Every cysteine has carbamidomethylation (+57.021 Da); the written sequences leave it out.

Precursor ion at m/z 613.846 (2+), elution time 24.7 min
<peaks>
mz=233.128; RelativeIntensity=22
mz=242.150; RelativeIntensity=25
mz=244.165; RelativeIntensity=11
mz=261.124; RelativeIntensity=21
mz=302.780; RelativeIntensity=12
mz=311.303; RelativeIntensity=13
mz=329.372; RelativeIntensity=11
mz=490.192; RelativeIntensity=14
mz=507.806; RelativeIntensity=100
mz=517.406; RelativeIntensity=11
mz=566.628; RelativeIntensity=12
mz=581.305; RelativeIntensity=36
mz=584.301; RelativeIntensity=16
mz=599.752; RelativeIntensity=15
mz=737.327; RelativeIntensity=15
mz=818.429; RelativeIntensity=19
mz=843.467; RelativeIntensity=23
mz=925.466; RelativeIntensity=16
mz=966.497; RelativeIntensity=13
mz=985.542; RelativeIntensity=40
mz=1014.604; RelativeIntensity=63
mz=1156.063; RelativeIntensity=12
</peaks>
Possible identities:
#1 IQAAAQQLQQK - 60%
Peaks accounted for: [(843.467, "y7"), (985.542, "y9"), (242.150, "b2")]

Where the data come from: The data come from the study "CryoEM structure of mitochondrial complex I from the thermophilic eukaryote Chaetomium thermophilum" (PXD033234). The sample was prepared from Thermochaetoides thermophila. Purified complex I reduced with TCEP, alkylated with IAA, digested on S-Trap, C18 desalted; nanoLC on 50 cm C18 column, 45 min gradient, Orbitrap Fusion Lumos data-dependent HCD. Sample conditions: material: purified mitochondrial complex I. Cleaved with trypsin. Fragmentation was carried out by HCD, with Orbitrap Fusion Lumos as the instrument.